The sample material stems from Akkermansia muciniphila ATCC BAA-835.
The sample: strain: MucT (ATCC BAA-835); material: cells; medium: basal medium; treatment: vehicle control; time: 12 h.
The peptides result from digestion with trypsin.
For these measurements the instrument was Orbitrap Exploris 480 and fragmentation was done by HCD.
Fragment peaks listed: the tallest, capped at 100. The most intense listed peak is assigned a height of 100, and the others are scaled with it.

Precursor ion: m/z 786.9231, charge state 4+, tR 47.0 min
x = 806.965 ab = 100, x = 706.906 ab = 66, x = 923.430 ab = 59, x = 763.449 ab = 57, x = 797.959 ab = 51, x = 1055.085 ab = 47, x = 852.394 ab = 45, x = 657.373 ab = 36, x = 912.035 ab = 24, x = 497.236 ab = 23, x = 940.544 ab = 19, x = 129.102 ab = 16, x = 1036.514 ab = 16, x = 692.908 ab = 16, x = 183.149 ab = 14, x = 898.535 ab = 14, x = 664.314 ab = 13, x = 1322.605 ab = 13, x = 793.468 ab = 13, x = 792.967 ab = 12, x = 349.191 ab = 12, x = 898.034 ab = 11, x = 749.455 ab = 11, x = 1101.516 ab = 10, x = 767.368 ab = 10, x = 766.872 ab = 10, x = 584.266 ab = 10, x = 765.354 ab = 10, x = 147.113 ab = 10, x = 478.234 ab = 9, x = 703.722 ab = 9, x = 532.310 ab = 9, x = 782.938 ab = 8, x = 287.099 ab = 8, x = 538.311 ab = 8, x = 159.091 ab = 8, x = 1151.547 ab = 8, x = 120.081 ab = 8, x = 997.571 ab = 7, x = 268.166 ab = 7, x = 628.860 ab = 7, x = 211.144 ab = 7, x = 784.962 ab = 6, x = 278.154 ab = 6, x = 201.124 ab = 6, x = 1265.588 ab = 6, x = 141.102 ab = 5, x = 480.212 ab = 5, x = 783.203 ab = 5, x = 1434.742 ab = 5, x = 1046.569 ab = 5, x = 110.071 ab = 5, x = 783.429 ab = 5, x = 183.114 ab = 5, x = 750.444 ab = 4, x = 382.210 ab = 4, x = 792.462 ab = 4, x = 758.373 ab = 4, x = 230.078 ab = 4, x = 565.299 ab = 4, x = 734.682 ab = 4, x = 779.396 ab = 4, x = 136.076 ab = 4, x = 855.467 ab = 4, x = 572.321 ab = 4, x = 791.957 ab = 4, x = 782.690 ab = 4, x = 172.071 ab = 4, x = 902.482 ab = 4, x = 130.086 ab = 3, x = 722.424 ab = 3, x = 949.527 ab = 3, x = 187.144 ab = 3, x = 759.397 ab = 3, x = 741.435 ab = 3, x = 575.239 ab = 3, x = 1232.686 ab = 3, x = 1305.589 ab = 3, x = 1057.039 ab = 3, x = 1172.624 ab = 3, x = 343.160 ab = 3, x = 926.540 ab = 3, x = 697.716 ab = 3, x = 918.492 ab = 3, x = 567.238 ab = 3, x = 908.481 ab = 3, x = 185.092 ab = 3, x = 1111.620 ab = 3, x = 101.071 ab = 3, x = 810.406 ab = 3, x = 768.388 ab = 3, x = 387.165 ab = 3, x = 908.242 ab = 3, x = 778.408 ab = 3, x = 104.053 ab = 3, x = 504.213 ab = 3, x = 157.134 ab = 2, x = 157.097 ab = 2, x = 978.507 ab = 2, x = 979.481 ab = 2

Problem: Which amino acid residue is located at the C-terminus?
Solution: Lysine (K)

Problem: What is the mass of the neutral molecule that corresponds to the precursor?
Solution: With 1.00728 as the proton mass, (m/z − 1.00728) × 4 = 3143.663 Da.

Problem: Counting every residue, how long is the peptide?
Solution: It contains 29 residues.

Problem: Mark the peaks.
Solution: y1 (147.113), y2 (278.154), y3 (349.191), y4 (478.234), y5 (664.314), y7 (852.394), y8 (923.430), y9 (1036.514), y10 (1151.547), y11 (1265.588), y12 (1322.605), y14++ (766.872), b10++ (572.321), b11++ (628.860), b12++ (657.373), b13++ (706.906), b14++ (763.449), b15++ (806.965), b15+++ (538.311), b17++ (912.035), b18++ (940.544), b19++ (997.571), b20++ (1055.085), b20+++ (703.722), b21++ (1111.620), y1-H2O (129.102), y1-NH3 (130.086), y12-NH3 (1305.589), b15-H2O++ (797.959), b20-NH3++ (1046.569), GV internal (157.097), GN internal (172.071), IS-H2O internal (183.114), PL-CO internal (183.149), SP internal (185.092), IS internal (201.124), PL internal (211.144), ND internal (230.078), PLG internal (268.166), GND internal (287.099), NDL internal (343.160), PLGN internal (382.210), WEA internal (387.165), PLGND internal (497.236), STWE internal (504.213), M immonium (104.053), W immonium (159.091), y14++ isotope (767.368)

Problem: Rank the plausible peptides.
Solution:
  MTDRRIVITGIGVISPLGNDLASTWEAMK (confidence 0.99)